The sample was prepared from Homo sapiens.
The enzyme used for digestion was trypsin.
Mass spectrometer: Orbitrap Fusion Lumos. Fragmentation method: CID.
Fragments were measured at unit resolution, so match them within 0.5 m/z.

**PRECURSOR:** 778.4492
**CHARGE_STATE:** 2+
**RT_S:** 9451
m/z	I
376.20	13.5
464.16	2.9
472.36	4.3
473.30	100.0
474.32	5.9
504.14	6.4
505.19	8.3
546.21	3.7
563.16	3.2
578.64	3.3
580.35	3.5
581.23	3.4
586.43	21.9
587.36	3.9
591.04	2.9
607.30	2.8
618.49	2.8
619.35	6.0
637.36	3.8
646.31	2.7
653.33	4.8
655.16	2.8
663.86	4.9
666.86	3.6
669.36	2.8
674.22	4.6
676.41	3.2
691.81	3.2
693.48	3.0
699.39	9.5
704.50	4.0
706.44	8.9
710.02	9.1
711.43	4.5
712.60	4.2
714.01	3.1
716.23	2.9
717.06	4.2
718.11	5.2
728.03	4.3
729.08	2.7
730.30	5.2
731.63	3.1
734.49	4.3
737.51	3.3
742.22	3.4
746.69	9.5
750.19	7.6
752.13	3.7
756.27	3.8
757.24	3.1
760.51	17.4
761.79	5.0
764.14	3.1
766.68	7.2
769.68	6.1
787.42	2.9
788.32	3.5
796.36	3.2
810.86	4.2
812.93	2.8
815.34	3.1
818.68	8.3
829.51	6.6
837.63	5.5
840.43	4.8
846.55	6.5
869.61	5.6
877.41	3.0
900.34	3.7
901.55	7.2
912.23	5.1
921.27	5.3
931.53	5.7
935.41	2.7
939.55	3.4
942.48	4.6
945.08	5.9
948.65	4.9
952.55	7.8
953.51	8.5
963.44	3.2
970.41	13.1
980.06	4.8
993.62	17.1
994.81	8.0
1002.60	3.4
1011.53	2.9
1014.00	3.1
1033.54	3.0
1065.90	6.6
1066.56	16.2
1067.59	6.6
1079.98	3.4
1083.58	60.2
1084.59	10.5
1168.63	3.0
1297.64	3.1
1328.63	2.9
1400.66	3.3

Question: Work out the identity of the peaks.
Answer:
| m/z | ion |
|---|---|
| 473.30 | y2 |
| 1083.58 | b9 |
| 586.43 | y3 |
| 993.62 | y6 |
| 1066.56 | b9-NH3 |
| 376.20 | y1 or b3-NH3 |
| 970.41 | b8 |
| 1084.59 | b9 isotope |
| 699.39 | y4 |
| 953.51 | b8-NH3 |
| 994.81 | y6 isotope |
| 1067.59 | b9-NH3 isotope |
| 846.55 | y5 |
| 474.32 | y2 isotope |
| 840.43 | b7-NH3 |
| 587.36 | y3 isotope |
| 546.21 | b5-NH3 |
| 563.16 | b5 |
| 464.16 | b4 |

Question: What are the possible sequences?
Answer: FMNAVFFLLPK(tmt) (99%)

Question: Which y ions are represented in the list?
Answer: y2, y3, y4, y5 and y6.